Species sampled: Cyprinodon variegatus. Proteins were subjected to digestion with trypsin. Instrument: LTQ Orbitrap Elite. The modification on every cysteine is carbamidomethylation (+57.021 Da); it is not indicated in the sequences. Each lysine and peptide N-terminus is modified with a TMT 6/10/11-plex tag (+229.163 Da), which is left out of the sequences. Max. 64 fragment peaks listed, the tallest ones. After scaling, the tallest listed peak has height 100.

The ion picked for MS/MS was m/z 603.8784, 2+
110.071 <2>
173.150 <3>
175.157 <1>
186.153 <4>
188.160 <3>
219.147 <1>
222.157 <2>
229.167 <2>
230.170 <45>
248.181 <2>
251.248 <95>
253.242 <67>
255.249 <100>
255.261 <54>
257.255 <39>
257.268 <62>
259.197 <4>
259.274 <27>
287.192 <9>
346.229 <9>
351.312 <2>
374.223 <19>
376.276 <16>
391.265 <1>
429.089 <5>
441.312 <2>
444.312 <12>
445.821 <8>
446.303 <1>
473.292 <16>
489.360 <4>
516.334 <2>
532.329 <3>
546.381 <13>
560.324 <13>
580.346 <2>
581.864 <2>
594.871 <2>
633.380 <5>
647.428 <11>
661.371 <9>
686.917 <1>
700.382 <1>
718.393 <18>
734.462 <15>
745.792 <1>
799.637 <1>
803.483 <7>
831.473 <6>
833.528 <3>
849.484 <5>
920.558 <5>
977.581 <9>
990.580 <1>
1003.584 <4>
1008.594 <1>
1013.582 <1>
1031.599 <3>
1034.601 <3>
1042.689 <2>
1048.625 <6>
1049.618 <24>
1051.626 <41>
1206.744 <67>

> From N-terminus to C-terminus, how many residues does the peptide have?
Its length is 8 residues.

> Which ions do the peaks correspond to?
y_1 376.276
y_2 489.360
y_3 546.381
y_4 647.428
y_5 734.462
y_6 833.528
y_7 920.558
b_1 287.192
b_2 374.223
b_3 473.292
b_4 560.324
b_5 661.371
b_6 718.393
b_7 831.473
b_6-H2O 700.382
a_1 259.197
a_2 346.229
a_4 532.329
a_5 633.380
a_7 803.483
prec-H2O 2+ 594.871
prec 1206.744
intact tag 230.170

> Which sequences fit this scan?
GSVSTGLK (0.99)

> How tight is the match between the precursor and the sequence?
From the calculated m/z, 603.8765, an error of +3.1 ppm follows.